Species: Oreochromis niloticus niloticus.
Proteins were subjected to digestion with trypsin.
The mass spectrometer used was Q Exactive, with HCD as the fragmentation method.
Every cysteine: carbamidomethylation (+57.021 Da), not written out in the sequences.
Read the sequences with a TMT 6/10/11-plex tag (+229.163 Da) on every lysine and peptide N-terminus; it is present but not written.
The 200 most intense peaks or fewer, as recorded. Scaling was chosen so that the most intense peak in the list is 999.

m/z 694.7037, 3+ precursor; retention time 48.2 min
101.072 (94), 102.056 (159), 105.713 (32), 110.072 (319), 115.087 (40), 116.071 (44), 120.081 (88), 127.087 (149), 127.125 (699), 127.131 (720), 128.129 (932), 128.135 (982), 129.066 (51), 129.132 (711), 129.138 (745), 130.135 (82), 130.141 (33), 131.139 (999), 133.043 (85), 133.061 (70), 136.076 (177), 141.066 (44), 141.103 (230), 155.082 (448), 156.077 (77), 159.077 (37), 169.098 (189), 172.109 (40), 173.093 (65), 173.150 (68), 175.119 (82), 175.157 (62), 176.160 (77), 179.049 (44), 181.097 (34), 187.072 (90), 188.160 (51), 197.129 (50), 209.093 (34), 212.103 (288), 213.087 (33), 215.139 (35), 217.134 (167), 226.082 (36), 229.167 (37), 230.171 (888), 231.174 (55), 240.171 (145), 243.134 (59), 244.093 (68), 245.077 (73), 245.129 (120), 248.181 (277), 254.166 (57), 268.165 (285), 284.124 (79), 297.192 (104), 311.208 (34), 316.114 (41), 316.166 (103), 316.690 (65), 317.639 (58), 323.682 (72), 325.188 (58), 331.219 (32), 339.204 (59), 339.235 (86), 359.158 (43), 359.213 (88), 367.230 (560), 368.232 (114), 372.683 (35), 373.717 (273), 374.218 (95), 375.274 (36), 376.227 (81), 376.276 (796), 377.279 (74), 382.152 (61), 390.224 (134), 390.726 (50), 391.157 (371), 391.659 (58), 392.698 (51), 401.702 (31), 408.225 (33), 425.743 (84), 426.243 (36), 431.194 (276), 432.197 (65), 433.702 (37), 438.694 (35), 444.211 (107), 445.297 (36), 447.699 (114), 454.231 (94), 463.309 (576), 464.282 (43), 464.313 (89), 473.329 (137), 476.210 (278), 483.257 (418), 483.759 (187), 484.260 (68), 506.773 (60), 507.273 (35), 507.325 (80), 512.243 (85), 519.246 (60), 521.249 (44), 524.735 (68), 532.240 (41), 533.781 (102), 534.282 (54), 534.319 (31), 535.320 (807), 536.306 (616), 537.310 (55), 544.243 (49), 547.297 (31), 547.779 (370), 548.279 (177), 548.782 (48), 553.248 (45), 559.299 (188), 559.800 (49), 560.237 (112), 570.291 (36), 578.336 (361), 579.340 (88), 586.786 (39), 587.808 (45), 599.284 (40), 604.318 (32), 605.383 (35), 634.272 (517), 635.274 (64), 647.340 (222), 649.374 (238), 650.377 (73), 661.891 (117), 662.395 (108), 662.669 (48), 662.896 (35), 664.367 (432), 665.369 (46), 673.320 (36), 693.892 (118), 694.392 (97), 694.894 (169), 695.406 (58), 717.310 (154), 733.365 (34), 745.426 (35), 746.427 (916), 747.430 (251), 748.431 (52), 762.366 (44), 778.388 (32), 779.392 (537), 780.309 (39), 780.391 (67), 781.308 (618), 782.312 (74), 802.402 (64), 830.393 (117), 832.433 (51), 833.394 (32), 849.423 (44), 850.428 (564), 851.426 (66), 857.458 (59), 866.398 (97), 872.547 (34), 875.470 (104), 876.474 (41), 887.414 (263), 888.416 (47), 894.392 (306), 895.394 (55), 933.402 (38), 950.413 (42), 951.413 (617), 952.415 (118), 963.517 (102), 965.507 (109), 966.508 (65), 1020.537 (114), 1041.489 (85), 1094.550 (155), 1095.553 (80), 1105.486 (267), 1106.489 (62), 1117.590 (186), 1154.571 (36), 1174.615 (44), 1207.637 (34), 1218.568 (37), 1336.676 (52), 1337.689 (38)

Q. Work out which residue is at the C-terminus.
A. The residue is lysine (K).

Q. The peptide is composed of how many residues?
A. The peptide has 15 residues.

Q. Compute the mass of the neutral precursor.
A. Evaluating 3 × (m/z − 1.00728) gives 2081.089 Da.

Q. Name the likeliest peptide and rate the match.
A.
- HPAPFADELEPADSK (confidence 0.99)

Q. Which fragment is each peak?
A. 102.056 (imm(E)); 110.072 (imm(H)); 120.081 (imm(F)); 127.125 (reporter); 127.131 (reporter); 128.129 (reporter); 128.135 (reporter); 129.132 (reporter); 129.138 (reporter); 130.135 (reporter); 130.141 (reporter); 131.139 (reporter); 230.171 (tag ion); 231.174 (tag ion isotope); 268.165 (b3++); 284.124 (int PAD); 316.114 (int ADE); 316.166 (int APF); 316.690 (b4++); 325.188 (y4++); 339.235 (a1); 367.230 (b1); 368.232 (b1 isotope); 373.717 (y5++); 374.218 (y5++ isotope); 376.276 (y1); 377.279 (y1 isotope); 390.224 (b5++); 390.726 (b5++ isotope); 425.743 (b6++); 426.243 (b6++ isotope); 431.194 (int PFAD); 432.197 (int PFAD isotope); 445.297 (y2-H2O); 463.309 (y2); 464.282 (b2); 464.313 (y2 isotope); 483.257 (b7++); 483.759 (b7++ isotope); 484.260 (int PAPFA); 507.325 (a3); 535.320 (b3); 547.779 (b8++); 548.279 (b8++ isotope); 548.782 (b8++ 2nd isotope); 559.299 (y8++); 559.800 (y8++ isotope); 560.237 (int PFADE); 578.336 (y3); 579.340 (y3 isotope); 599.284 (int PAPFAD); 604.318 (b9++); 649.374 (y4); 650.377 (y4 isotope); 673.320 (int PFADEL); 746.427 (y5); 747.430 (y5 isotope); 748.431 (y5 2nd isotope); 857.458 (y6-H2O); 875.470 (y6); 876.474 (y6 isotope); 965.507 (b7); 966.508 (b7 isotope); 1094.550 (b8); 1095.553 (b8 isotope); 1117.590 (y8); 1207.637 (b9); 1336.676 (b10); 1337.689 (b10 isotope)

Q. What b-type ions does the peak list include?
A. b1, b2, b3, b4, b5, b6, b7, b8, b9 and b10.

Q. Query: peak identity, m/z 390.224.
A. The peak at m/z 390.224 comes from b5++, that is, the first 5 residues (HPAPF), charge 2+.

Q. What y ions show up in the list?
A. y1, y2, y3, y4, y5, y6 and y8.